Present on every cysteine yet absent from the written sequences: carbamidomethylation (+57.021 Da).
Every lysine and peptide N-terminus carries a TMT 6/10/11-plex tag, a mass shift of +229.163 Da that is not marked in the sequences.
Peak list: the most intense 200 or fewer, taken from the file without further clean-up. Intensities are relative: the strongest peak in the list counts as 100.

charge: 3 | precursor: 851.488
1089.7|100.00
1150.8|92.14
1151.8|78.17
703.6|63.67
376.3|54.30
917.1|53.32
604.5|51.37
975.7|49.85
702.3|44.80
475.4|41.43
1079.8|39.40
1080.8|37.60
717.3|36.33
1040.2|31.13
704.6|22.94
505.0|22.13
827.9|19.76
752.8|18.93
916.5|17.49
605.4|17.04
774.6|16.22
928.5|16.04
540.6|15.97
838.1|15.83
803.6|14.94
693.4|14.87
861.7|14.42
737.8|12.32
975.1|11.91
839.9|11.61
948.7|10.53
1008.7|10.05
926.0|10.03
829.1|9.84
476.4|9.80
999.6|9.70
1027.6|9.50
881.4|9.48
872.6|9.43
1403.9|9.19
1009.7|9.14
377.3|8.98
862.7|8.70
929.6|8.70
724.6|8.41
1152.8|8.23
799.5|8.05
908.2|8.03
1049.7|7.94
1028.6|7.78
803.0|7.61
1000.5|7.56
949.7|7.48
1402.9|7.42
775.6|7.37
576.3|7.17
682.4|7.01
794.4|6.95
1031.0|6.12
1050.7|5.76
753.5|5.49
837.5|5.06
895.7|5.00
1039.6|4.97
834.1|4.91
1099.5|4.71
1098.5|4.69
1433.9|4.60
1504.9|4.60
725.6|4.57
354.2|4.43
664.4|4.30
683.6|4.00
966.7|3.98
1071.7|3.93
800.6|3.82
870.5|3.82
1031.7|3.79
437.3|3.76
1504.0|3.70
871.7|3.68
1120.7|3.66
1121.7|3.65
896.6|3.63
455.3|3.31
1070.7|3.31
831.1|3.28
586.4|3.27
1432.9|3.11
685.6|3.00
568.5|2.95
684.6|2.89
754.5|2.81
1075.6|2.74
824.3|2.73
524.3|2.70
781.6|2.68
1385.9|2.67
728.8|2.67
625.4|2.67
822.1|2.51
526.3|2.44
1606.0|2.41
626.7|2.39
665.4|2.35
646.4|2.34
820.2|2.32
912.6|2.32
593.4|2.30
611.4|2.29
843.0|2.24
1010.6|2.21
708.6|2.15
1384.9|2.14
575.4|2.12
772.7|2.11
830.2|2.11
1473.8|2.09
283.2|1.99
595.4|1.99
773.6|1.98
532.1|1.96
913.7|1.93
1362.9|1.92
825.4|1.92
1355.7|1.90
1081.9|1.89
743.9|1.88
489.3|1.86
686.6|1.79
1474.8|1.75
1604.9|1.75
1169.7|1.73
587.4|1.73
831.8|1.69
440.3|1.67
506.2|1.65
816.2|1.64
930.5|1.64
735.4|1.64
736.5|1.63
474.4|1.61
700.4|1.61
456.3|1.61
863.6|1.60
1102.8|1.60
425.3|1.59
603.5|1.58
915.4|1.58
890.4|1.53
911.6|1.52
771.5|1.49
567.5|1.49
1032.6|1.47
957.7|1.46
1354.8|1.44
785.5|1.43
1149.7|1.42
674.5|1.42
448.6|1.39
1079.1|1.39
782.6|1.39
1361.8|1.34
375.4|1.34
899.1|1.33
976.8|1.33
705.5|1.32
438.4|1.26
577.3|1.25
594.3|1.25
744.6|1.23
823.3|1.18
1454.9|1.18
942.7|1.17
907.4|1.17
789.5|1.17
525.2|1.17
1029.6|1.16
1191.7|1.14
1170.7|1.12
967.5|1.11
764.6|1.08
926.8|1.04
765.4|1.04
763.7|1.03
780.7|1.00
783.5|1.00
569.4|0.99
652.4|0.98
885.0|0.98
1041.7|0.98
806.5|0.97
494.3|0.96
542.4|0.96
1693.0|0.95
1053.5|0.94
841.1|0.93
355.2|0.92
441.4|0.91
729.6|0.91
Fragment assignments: 376.3 [y(1)], 377.3 [y(1) isotope], 475.4 [y(2)], 476.4 [y(2) isotope], 505.0 [b(8)^2+], 568.5 [b(3)], 569.4 [b(3) isotope], 586.4 [y(3)-H2O], 604.5 [y(3)], 605.4 [y(3) isotope], 625.4 [b(4)], 685.6 [y(4)-H2O], 702.3 [y(12)^2+], 703.6 [y(4)], 704.6 [y(4) isotope], 717.3 [b(13)^2+], 724.6 [b(5)], 725.6 [b(5) isotope], 737.8 [y(13)^2+], 752.8 [b(14)^2+], 753.5 [a(6)], 774.6 [y(5)], 775.6 [y(5) isotope], 781.6 [b(6)], 782.6 [b(6) isotope], 861.7 [y(6)], 862.7 [y(6) isotope], 895.7 [b(7)], 896.6 [b(7) isotope], 916.5 [b(18)-H2O^2+], 926.0 [b(18)^2+], 948.7 [y(7)], 949.7 [y(7) isotope], 975.1 [b(19)^2+], 1008.7 [b(8)], 1031.7 [y(8)-H2O], 1032.6 [y(8)-H2O isotope], 1049.7 [y(8)], 1050.7 [y(8) isotope], 1079.8 [b(9)], 1120.7 [y(9)], 1150.8 [b(10)], 1151.8 [b(10) isotope], 1384.9 [y(12)-H2O], 1385.9 [y(12)-NH3], 1402.9 [y(12)], 1432.9 [b(13)], 1473.8 [y(13)], 1474.8 [y(13) isotope], 1504.0 [b(14)]
Putative IDs: {"PLQGVGNLAAPNAATSSAVEVK": "very strong, 99%"}
Mods: only the fixed ones
Elemental formula: C106[13C]8H192N28[15N]2O35
Calculated monoisotopic mass: 2551.4375 Da
Share of listed intensity explained: 51%
Source protein: NK-tumor recognition protein (NKTR, P30414)
Observed mass: 2551.442 Da
Residues the ladder does not order: P1-Q3, P11-A13

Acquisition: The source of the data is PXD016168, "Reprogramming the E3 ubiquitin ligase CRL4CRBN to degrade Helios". Sample from Homo sapiens. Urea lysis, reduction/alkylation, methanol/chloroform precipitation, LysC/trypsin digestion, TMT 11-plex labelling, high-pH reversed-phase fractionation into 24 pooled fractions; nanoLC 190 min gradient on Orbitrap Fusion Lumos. Sample details: run type: fraction series; strain: Jurkat; material: cells; health: T-cell acute lymphoblastic leukemia cell line; time: 4 hours; tmt channels: vehicle (DMSO) x3, ALV1 1 µM, ALV2 1 µM; fraction: 14. Digestion: trypsin. These are CID spectra acquired on Orbitrap Fusion Lumos. Low-resolution MS/MS; allow 0.5 m/z on fragment masses.